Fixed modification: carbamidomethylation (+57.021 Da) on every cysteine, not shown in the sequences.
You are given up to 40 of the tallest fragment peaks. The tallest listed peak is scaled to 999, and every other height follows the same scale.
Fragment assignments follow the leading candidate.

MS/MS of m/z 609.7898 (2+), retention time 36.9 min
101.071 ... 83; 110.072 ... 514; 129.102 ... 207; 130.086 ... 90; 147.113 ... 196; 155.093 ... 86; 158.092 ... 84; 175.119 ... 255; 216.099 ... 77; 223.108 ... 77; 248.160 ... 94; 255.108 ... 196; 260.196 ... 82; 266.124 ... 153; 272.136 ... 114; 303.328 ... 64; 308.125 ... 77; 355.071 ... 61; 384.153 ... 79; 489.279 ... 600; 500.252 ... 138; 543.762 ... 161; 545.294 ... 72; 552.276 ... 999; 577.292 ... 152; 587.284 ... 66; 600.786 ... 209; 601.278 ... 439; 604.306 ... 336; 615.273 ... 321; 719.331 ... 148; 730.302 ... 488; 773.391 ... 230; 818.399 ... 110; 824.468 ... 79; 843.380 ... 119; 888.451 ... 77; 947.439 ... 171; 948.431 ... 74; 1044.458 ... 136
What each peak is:
ion	m/z
y1	175.119
y4	489.279
y5	604.306
y6	719.331
y7	818.399
y8	947.439
y9²⁺	552.276
b2	272.136
b4	500.252
b5	615.273
b6	730.302
b7	843.380
b9	1044.458
y1-NH3	158.092
y5-NH3	587.284
y9-NH3²⁺	543.762
b2-NH3	255.108
b3-NH3	384.153
p-H2O²⁺	600.786
p-NH3²⁺	601.278
Best match: DREVDDLSNR (confidence 0.99)
Mods: none | Formula: C47H79N17O21 | Calculated monoisotopic mass: 1217.5636 Da | Mass error: +1.2 ppm | Matched intensity: 67% | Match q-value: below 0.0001 | Measured neutral mass: 1217.565 Da

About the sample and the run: Cleavage enzyme: trypsin. Fragmented by HCD.